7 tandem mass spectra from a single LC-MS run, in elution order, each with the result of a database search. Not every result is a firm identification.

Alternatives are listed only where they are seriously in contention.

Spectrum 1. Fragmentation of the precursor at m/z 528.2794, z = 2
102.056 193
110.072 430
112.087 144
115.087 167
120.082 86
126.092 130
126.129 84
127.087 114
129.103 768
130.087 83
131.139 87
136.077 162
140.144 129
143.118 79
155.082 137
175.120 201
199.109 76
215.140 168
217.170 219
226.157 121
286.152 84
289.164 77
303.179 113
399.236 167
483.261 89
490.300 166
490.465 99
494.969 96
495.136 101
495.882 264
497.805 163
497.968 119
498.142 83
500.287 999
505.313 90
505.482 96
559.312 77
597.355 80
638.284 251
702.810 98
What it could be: none found

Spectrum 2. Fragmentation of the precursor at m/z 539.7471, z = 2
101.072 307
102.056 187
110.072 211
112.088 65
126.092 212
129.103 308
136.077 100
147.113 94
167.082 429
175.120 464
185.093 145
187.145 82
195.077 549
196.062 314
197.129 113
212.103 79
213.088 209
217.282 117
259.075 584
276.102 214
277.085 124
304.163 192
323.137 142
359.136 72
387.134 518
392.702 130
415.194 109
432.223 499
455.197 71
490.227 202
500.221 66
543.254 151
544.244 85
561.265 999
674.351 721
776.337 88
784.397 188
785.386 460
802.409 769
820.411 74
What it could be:
1. EM(+15.99)QLEQER: 99%
Theoretical neutral mass: 1077.4761 Da
Assigned peaks:
175.120 y1
304.163 y2
432.223 y3
561.265 y4
674.351 y5
802.409 y6
277.085 b2
415.194 y3-17
543.254 y4-18
544.244 y4-17
784.397 y6-18
785.386 y6-17
392.702 y6-18^2
213.088 b2-64
259.075 b2-18
387.134 b3-18
500.221 b4-18
102.056 a1
276.102 int M(+15.99)Q
101.072 imm Q
112.088 imm R-17

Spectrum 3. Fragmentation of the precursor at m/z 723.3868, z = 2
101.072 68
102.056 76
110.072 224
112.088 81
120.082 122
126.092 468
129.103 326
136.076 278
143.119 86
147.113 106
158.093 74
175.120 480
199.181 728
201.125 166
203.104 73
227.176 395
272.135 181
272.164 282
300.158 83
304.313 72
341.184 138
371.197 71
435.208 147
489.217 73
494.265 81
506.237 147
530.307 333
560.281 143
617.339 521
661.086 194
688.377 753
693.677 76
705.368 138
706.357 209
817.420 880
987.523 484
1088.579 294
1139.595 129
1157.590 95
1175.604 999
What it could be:
1. ILSTK(+86.00)EASGGLQR: 95%
Theoretical neutral mass: 1444.7522 Da
Assigned peaks:
175.120 y1
530.307 y5
617.339 y6
688.377 y7
817.420 y8
227.176 b2
158.093 y1-17
199.181 a2
201.125 int LS
101.072 imm Q
102.056 imm E
112.088 imm R-17

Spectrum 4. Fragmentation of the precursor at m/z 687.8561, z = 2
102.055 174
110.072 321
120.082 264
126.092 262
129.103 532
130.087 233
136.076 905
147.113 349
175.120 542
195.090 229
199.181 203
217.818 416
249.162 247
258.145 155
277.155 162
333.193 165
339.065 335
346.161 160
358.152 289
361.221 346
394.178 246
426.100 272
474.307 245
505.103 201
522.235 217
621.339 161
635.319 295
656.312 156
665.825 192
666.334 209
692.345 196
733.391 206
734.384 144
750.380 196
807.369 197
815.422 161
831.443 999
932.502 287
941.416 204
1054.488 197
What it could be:
1. SGINATPVIQC(+57.02)SK: 98%
Theoretical neutral mass: 1373.6973 Da
Assigned peaks:
147.113 y1
394.178 y3
522.235 y4
635.319 y5
734.384 y6
831.443 y7
258.145 b3
129.103 y1-18
130.087 y1-17

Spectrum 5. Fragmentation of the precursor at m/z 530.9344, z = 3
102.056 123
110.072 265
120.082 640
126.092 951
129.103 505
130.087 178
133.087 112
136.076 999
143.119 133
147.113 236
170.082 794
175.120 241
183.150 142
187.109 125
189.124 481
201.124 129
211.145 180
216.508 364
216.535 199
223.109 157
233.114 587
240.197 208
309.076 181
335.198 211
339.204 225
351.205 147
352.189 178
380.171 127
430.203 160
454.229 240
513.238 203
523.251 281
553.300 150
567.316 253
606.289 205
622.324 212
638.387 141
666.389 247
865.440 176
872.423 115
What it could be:
1. KNTDFISYVGDGFK: 90%
Theoretical neutral mass: 1589.7726 Da
Assigned peaks:
147.113 y1
351.205 y3
523.251 y5
622.324 y6
872.423 y8
606.289 b5
129.103 y1-18
130.087 y1-17
120.082 imm F
136.076 imm Y

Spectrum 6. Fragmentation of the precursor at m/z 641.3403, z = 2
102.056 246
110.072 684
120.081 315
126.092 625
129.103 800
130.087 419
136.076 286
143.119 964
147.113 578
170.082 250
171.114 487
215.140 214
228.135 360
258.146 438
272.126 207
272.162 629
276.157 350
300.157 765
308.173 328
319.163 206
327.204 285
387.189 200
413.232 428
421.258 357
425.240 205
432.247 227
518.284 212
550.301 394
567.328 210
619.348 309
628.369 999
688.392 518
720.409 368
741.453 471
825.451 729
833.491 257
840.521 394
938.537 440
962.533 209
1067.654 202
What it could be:
1. (+42.01)-SGIIHK(+86.00)IEEK: 95%
Theoretical neutral mass: 1280.6612 Da
Assigned peaks:
147.113 y1
276.157 y2
518.284 y4
300.157 b3
550.301 b5
129.103 y1-18
130.087 y1-17
258.146 y2-18
387.189 y3-18
102.056 a1
272.162 a3
421.258 int GIIH
110.072 imm H

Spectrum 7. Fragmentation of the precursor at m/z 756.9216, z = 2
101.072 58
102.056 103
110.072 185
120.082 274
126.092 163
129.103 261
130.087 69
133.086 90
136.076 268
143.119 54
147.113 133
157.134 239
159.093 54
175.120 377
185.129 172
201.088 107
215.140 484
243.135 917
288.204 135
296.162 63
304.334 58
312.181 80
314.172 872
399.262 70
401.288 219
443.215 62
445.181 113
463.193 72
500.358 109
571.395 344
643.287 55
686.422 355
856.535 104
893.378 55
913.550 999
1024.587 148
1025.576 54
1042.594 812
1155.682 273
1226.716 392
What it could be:
1. LEALEGK(+86.00)DAVLLR: 95%
Theoretical neutral mass: 1511.8195 Da
Assigned peaks:
175.120 y1
288.204 y2
401.288 y3
500.358 y4
571.395 y5
686.422 y6
243.135 b2
314.172 b3
296.162 b3-18
215.140 a2
157.134 int AL-28
185.129 int AL
201.088 int EA
443.215 int EALE
102.056 imm E

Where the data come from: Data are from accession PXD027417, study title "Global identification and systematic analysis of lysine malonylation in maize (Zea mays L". Species sampled: Zea mays. Experimental condition: strain: Qingnong-11; material: young leaves; time: four-leaf stage; setting: greenhouse, 25 °C; extract: anti-malonyllysine antibody enrichment of tryptic peptides. Cleavage enzyme: trypsin. Which instrument and fragmentation? Q Exactive Plus and HCD.